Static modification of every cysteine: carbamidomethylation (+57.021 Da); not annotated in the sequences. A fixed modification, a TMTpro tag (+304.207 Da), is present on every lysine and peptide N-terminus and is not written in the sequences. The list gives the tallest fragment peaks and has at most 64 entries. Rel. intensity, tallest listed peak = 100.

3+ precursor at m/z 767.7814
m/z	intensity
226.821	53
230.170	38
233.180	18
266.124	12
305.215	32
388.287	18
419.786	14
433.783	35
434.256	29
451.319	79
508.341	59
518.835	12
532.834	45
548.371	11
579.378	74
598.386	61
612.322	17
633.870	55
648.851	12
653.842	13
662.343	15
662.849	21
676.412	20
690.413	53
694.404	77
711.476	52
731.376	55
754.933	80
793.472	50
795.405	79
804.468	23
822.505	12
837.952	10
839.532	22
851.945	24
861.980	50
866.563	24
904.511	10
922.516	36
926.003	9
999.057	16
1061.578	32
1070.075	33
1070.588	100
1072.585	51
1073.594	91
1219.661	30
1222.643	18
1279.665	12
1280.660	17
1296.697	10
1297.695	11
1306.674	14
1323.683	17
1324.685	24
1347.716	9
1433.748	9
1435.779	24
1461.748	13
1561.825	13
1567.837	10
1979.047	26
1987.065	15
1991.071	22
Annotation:
  451.32 y1
  508.34 y2
  579.38 y3
  694.40 y4
  793.47 y5
  922.52 y6
  1435.78 y10
  434.26 b1
  866.56 b2
  433.78 b2²⁺
  532.83 b4²⁺
  633.87 b5²⁺
  690.41 b6²⁺
  754.93 b7²⁺
  804.47 b8²⁺
  861.98 b9²⁺
  926.00 b11²⁺
  904.51 y6-H2O
  1219.66 y8-H2O
  305.22 intact tag
Suggested sequence: EKPTW(ox)LEVDAGK
Probability: 90%
Other contenders: n/a
Mods: oxidation on W5 | Precursor mass error: +1.1 ppm | Intensity explained: 43% | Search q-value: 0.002 | Observed mass: 2300.322 Da

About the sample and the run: Proteolysis: trypsin. Recorded on Orbitrap Fusion Lumos.